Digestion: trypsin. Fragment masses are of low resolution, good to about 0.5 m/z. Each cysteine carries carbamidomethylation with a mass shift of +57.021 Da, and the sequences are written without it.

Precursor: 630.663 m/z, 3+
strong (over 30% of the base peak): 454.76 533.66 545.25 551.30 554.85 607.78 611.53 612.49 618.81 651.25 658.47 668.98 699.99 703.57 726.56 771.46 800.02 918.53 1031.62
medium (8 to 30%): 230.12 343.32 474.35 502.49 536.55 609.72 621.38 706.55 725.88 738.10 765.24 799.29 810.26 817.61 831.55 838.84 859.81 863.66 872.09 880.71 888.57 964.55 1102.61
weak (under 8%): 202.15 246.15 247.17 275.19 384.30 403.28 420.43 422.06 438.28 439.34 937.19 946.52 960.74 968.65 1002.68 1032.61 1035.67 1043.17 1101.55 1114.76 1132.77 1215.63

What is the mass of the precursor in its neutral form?
Computed: 1888.967 Da. Method: (m/z − 1.00728) × 3.

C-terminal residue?
K = lysine.

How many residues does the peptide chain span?
The peptide has 16 residues.

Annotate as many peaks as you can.
202.15 y3++ | 275.19 y2 | 403.28 y3 | 422.06 b3-NH3 | 439.34 b3 | 454.76 y8++ | 474.35 y4 | 533.66 y14+++ | 545.25 y5 | 551.30 b9-H2O++ | 554.85 y10++ | 607.78 b10-H2O++ | 611.53 y11++ | 651.25 b5-H2O | 658.47 y6 | 668.98 y12++ | 699.99 b12-H2O++ | 726.56 y13++ | 765.24 b6-NH3 | 771.46 y7 | 800.02 y14++ | 863.66 b15-H2O++ | 1101.55 b9-H2O | 1215.63 b10-NH3

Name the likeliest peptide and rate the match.
  QYFDDLSLHIIAAQQK (confident, 99%)

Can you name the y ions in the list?
y2, y3, y4, y5, y6, y7, y8, y10, y11, y12, y13 and y14.

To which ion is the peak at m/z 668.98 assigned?
Peak at m/z 668.98, assigned y12++: the last 12 residues (DLSLHIIAAQQK), charge 2+.